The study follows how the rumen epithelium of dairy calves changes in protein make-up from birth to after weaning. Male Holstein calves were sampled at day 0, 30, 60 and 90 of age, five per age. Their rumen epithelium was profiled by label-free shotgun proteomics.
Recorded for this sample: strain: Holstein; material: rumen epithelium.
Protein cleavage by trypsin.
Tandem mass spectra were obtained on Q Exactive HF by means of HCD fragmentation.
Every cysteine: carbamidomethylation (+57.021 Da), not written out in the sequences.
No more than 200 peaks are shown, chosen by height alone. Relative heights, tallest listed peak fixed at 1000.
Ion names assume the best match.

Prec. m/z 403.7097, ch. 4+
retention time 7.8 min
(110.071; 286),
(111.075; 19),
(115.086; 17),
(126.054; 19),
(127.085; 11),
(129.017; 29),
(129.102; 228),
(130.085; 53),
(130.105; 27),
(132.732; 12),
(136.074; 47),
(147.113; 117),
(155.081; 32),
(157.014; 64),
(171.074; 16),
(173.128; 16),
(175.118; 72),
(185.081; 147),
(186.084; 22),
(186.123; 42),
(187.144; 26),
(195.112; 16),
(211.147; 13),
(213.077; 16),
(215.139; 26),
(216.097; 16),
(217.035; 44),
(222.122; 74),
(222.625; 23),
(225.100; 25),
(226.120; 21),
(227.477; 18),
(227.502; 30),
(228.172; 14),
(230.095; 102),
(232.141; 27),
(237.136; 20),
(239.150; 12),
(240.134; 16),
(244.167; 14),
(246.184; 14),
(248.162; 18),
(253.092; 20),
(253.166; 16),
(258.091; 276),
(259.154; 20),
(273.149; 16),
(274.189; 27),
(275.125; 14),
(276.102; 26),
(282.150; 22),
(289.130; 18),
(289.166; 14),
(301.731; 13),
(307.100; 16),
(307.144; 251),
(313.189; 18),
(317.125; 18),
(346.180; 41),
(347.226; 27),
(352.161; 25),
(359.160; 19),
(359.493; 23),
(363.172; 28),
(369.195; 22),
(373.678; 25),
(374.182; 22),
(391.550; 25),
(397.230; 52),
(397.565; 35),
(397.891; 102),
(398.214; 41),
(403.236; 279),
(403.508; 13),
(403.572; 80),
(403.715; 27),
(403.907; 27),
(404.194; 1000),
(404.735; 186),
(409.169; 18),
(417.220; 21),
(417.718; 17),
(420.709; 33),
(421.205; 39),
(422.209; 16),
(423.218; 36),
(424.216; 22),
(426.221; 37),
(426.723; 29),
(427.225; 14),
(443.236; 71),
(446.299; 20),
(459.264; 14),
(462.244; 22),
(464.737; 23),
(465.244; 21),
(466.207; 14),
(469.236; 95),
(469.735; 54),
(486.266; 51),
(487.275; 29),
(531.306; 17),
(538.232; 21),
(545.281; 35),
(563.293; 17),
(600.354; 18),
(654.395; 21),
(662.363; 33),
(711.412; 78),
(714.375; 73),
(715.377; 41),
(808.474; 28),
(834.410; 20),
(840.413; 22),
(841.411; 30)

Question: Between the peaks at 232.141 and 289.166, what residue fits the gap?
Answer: The residue mass of glycine (G) is 57.021, which matches the gap of 57.025.

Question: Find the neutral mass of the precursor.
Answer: 1610.810 Da, obtained as 4 × (m/z − 1.00728).

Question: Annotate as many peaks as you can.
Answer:
y(1)+ +R	175.118
y(2)+ +G	232.141
y(3)+ +G	289.166
y(4)+ +G	346.180
y(5)+ +P	443.236
y(5)++	222.122
y(8)+ +PYH	840.413
y(8)++	420.709
y(9)++ +P	469.236
b(2)-H2O+	239.150
b(2)-NH3+	240.134
b(4)-NH3+	424.216
H immonium	110.071
Y immonium	136.074
H immonium 13C	111.075
y(5)++ 13C	222.625
y(9)++ 13C	469.735

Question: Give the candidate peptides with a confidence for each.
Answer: KQPSHPPPYHPGGGR
Reliability: almost certain
Next best: none

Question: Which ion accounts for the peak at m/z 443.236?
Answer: mz=443.236; ion=y(5)+; description=the last 5 residues (PGGGR), charge 1+

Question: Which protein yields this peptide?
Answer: Dysferlin (DYSF, A6QQP7), residues 190 to 204.

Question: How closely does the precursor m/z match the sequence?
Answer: From the calculated m/z, 403.7089, an error of +1.9 ppm follows.